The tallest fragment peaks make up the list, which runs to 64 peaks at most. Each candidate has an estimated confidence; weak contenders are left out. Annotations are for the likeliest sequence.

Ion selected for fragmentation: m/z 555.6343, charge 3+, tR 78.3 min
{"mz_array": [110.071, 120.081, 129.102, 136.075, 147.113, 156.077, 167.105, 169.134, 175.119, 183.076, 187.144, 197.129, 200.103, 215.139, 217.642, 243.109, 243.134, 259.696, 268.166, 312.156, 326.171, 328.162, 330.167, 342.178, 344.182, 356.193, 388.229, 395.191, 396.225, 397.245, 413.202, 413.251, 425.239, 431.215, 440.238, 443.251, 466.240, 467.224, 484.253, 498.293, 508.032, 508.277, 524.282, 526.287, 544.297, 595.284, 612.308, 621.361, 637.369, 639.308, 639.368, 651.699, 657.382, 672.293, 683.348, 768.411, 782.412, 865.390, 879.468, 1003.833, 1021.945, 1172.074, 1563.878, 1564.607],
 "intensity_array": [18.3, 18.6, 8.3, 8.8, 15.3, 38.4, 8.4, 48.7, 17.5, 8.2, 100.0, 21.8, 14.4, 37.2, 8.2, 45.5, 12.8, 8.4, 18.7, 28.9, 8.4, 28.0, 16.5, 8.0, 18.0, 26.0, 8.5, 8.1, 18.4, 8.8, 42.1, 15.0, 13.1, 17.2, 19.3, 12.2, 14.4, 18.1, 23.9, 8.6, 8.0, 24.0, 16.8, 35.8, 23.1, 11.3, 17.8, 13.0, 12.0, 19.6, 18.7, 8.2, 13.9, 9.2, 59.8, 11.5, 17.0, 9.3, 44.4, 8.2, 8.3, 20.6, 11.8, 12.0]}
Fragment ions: {"y(1) +H": 156.077, "y(2) +S": 243.109, "y(3) +I": 356.193, "y(4) +Q": 484.253, "y(5) +Q": 612.308, "y(6) +A": 683.348, "y(6)++": 342.178, "y(7) +V": 782.412, "y(8) +P": 879.468, "y(8)++": 440.238, "b(2) +TI": 215.139, "b(3) +E": 344.182, "b(4) +S": 431.215, "b(5) +I": 544.297, "b(6) +L": 657.382, "y(4)-H2O": 466.240, "y(4)-NH3": 467.224, "y(5)-NH3": 595.284, "b(2)-H2O": 197.129, "b(3)-H2O": 326.171, "b(4)-H2O": 413.202, "b(5)-H2O": 526.287, "b(6)-H2O": 639.368, "b(7)-H2O": 768.411, "a(2)": 187.144, "internal AQ": 200.103, "internal IE": 243.134, "internal PVA": 268.166, "internal IES-H2O": 312.156, "internal AQQ": 328.162, "internal IES": 330.167, "internal PVAQ": 396.225, "internal IESI": 443.251, "internal PVAQQ": 524.282, "internal PVAQQI": 637.369, "immonium H": 110.071}
Peptide call: TIESILEPVAQQISH
Match confidence: firm, 99%
Mods: none
Elemental formula: C73H121N19O25
Mass error: +1.8 ppm
Backbone bonds with an ion: 13 of 14
Protein: Vinculin (VCL, P18206)
Location: 8-22
Taxon: Homo sapiens
Residues the ladder does not order: T1-I2

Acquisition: The sample was prepared from Homo sapiens. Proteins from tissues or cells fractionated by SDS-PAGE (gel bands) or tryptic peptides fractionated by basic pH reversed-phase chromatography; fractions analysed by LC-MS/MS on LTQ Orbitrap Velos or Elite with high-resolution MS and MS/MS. The sample: clinical group: histologically normal; time: adult; material: urinary bladder; extract: basic reversed-phase peptide fractionation; method: basic reversed-phase fractionation, LTQ Orbitrap Elite; fraction: 18. How were the ions fragmented? By HCD.